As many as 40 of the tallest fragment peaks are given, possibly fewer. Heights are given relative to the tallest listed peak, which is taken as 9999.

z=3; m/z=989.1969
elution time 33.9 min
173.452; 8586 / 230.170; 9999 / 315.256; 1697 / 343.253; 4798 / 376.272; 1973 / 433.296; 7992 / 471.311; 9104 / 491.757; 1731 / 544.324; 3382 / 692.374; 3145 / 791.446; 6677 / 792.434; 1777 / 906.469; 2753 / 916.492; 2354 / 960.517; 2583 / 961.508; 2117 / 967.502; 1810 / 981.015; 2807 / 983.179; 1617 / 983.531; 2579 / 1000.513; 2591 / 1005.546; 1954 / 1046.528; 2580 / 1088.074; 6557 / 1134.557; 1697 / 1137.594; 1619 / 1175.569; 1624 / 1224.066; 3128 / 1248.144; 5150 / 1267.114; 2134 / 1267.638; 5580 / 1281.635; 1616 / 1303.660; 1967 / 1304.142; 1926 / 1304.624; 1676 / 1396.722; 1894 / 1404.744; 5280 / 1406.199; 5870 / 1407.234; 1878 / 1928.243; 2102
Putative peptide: (+229.16)-LQPSEFDEWIK(+229.16)EVDVGSDGK(+229.16) (almost certain)
Mods: a TMT 6/10/11-plex tag on the N-terminus, a TMT 6/10/11-plex tag on K11 and a TMT 6/10/11-plex tag on K20; Formula: C125[13C]12H212N27[15N]3O42; Mass error: -0.0 ppm; Bonds covered: 11 of 19; Neutral mass: 2964.569 Da; Order not fixed by the main ion series: P3-D7, W9-K11, G16-D18
Fragment annotation: [(376.272, "y1"), (433.296, "y2"), (692.374, "y5"), (791.446, "y6"), (906.469, "y7"), (1005.546, "y8"), (960.517, "y13²⁺"), (1248.144, "y18²⁺"), (343.253, "b1"), (471.311, "b2"), (1046.528, "b7"), (1175.569, "b8"), (916.492, "b11²⁺"), (981.015, "b12²⁺"), (1088.074, "b14²⁺"), (1137.594, "b15²⁺"), (1303.660, "y19-NH3²⁺"), (315.256, "a1"), (983.179, "p-H2O³⁺"), (983.531, "p-NH3³⁺"), (230.170, "intact tag")]

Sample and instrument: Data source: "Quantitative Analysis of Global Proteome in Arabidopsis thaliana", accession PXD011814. The sample under study is from Arabidopsis thaliana. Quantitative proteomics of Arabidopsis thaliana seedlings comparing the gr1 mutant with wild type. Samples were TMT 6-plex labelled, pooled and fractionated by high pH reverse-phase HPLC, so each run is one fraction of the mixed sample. Protease for the digest: trypsin. Instrument: Q Exactive, HCD.